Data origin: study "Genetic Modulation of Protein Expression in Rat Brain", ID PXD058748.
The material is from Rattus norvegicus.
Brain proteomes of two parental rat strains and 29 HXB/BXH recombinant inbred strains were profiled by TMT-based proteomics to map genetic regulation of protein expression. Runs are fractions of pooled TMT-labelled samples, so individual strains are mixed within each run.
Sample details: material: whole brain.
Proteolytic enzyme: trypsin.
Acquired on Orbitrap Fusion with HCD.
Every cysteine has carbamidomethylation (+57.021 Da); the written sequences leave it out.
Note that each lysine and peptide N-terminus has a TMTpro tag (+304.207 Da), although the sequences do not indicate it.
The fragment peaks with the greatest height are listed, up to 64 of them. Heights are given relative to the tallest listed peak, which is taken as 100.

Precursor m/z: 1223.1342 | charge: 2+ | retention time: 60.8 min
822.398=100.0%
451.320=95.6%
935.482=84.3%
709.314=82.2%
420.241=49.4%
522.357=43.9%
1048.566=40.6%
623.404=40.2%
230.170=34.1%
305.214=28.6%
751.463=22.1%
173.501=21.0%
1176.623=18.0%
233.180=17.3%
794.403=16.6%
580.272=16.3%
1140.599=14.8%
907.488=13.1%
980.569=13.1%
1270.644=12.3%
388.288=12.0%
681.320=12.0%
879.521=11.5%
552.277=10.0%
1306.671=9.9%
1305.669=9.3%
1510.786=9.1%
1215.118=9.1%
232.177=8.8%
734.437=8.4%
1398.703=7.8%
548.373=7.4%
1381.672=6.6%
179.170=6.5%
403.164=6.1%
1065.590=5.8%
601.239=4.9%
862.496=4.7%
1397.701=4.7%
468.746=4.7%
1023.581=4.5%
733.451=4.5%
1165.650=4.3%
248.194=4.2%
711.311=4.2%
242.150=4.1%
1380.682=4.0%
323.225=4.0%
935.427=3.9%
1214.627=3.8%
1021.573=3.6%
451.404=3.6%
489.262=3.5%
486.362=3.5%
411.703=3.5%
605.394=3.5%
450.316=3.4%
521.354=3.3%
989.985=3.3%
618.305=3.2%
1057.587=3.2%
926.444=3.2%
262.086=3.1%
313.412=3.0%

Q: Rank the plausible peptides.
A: DCELLLQECTQQTAK
Conf.: firm

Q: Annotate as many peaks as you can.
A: 242.150 -> LQ internal, 262.086 -> CT internal, 305.214 -> cleaved tag, 403.164 -> CEL internal, 420.241 -> b1, 451.320 -> y1, 522.357 -> y2, 552.277 -> a2, 580.272 -> b2, 605.394 -> y3-18, 623.404 -> y3, 681.320 -> a3, 709.314 -> b3, 733.451 -> y4-18, 734.437 -> y4-17, 751.463 -> y4, 794.403 -> a4, 822.398 -> b4, 862.496 -> y5-17, 879.521 -> y5, 907.488 -> a5, 935.482 -> b5, 980.569 -> y6, 1048.566 -> b6, 1140.599 -> y7, 1176.623 -> b7, 1214.627 -> precursor-17(2+), 1215.118 -> precursor-17(2+) M+1, 1305.669 -> b8, 1306.671 -> b8 M+1, 1380.682 -> y9-17, 1397.701 -> y9, 1398.703 -> y9 M+1, 1510.786 -> y10